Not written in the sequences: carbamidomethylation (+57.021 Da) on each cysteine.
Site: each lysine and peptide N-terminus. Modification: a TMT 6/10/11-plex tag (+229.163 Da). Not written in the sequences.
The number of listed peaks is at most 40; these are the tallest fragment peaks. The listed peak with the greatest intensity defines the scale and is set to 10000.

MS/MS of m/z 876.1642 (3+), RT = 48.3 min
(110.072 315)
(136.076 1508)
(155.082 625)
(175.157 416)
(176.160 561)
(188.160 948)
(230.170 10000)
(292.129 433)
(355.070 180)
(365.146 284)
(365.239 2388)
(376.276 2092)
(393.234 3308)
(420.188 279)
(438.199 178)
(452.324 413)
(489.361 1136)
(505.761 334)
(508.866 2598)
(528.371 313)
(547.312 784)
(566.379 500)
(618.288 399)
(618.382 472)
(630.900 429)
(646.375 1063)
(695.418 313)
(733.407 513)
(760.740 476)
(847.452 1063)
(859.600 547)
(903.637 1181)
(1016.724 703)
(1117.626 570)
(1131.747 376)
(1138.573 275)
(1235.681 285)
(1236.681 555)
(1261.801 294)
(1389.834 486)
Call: YPGVSNYQVEEDIGKLK
Confidence: very strong
Modified residues: only the fixed ones
Chemical formula: C111[13C]12H195N24[15N]3O35
Calculated monoisotopic mass: 2625.4623 Da
Mass error: +3.2 ppm
Backbone bonds with an ion: 13 of 16
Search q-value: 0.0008
From protein: NEDD8-activating enzyme E1 regulatory subunit (Nae1, Q8VBW6)
Position in protein: 442-458
Stretches of unproven order: P2-G3, Y7-Q8, G14-K15
Fragment matches:
ion	m/z
imm Y	136.08
int PG	155.08
tag ion	230.17
int YQ	292.13
int SNY	365.15
a1	365.24
y1	376.28
b1	393.23
y4(2+)	452.32
y2	489.36
y5(2+)	508.87
int IGK	528.37
b3	547.31
y6(2+)	566.38
int PGVSNY	618.29
a4	618.38
y7(2+)	630.90
b4	646.38
y8(2+)	695.42
b5	733.41
b6	847.45
y4	903.64
y5	1016.72
y16(2+)	1117.63
y6	1131.75
b8	1138.57
y8	1389.83

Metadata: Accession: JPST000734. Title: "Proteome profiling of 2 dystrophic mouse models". The sample comes from Mus musculus. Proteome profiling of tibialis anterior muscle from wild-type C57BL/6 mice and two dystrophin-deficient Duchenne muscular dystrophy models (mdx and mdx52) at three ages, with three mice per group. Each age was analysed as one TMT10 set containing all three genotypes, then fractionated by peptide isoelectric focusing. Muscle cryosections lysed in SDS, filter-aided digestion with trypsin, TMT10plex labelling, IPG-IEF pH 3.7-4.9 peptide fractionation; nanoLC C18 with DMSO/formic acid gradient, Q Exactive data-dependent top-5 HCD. Conditions of this sample: strain: C57BL/6 background; material: tibialis anterior muscle; health: mixed: healthy and Duchenne muscular dystrophy models; time: 80 weeks of age; multiplexed genotypes: wild type, mdx, mdx52 (3 mice each); fraction: IEF fraction 72. Digest: trypsin. Fragmentation: HCD; instrument: Q Exactive.